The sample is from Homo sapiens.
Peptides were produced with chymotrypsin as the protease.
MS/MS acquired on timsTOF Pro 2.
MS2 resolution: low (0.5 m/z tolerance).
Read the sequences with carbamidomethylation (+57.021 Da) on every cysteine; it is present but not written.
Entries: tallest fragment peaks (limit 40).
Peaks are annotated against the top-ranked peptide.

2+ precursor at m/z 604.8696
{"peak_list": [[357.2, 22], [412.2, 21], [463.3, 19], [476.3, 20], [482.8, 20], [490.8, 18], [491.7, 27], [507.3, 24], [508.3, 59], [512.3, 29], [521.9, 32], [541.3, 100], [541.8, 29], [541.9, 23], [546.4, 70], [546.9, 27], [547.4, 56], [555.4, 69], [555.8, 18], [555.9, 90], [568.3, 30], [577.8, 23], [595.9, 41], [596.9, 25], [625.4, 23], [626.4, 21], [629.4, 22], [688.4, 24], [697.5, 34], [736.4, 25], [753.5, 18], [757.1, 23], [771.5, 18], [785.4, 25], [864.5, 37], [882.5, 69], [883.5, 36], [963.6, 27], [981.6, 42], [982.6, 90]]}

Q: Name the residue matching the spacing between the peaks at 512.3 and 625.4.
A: gap=113.1; residue=leucine or isoleucine (L/I); residue mass=113.1

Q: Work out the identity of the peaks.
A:
- y4, 512.3
- y5, 625.4
- y6, 753.5
- y7, 882.5
- y8, 981.6
- y9++, 555.4
- b6, 697.5
- b8, 963.6
- y3-H2O, 357.2
- y6-NH3, 736.4
- b9++ or y9-H2O++, 546.4
- p-H2O++, 595.9
- y7 isotope, 883.5

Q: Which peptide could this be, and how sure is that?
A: VKVEKIHEKV
Confidence in the match: almost certain

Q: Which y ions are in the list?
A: y4, y5, y6, y7, y8 and y9.

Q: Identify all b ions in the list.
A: b6 and b8.